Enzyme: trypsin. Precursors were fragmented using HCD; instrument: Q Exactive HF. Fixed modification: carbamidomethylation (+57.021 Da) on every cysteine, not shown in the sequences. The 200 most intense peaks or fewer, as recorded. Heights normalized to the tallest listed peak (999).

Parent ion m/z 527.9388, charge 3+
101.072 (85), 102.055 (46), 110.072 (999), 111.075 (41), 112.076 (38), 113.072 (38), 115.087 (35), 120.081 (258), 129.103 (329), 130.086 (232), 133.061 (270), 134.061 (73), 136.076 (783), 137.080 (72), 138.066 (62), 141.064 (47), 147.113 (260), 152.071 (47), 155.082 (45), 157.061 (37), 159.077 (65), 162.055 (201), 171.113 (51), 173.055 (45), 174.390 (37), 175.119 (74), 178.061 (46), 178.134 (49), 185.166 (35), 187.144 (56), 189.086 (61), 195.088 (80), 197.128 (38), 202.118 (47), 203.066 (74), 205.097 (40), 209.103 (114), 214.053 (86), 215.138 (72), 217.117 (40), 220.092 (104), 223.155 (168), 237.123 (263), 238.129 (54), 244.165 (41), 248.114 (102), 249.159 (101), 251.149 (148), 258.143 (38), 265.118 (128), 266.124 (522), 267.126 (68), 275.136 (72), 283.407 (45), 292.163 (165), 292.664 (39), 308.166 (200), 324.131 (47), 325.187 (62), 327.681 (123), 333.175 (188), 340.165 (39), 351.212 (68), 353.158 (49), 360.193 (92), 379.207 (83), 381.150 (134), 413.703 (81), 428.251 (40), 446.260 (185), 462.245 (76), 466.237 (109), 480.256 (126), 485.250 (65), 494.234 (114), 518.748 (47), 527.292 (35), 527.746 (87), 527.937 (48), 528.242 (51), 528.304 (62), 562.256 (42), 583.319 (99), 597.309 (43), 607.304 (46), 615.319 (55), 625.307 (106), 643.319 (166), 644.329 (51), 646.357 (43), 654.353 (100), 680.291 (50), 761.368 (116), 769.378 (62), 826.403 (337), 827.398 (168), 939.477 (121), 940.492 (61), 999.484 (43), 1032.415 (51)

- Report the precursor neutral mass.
  Take the m/z, subtract 1.00728, multiply what remains by 3, and you get 1580.795 Da.

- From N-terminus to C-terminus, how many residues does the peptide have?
  15 residues.

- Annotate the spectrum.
  147.11 [y1 +K]; 333.18 [y3 +GE]; 446.26 [y4 +I]; 583.32 [y5 +H]; 292.16 [y5(2+)]; 654.35 [y6 +A]; 327.68 [y6(2+)]; 769.38 [y7 +D]; 826.40 [y8 +G]; 413.70 [y8(2+)]; 939.48 [y9 +L]; 485.25 [y13(3+)]; 266.12 [b3 +AGH]; 379.21 [b4 +L]; 480.26 [b5 +T]; 643.32 [b6 +Y]; 999.48 [b10]; 129.10 [y1-H2O]; 130.09 [y1-NH3]; 258.14 [y2-H2O]; 428.25 [y4-H2O]; 248.11 [b3-H2O]; 462.25 [b5-H2O]; 101.07 [a2]; 351.21 [a4]; 615.32 [a6]; 527.94 [parent(3+)]; 171.11 [LG internal]; 173.06 [GD internal]; 187.14 [LT-CO internal]; 195.09 [GH internal]; 197.13 [LT-H2O internal]; 209.10 [AH internal]; 215.14 [LT internal]; 223.16 [HL-CO internal]; 237.12 [TY-CO internal]; 251.15 [HL internal]; 265.12 [TY internal]; 324.13 [DAH internal]; 381.15 [GDAH internal]; 102.06 [imm(E)]; 110.07 [imm(H)]; 136.08 [imm(Y)]; 111.08 [imm(H) iso1]; 137.08 [imm(Y) iso1]; 238.13 [TY-CO internal iso1]; 267.13 [b3 iso1]; 292.66 [y5(2+) iso1]

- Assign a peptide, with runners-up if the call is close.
  AGHLTYLGDAHIGEK (high, 99%)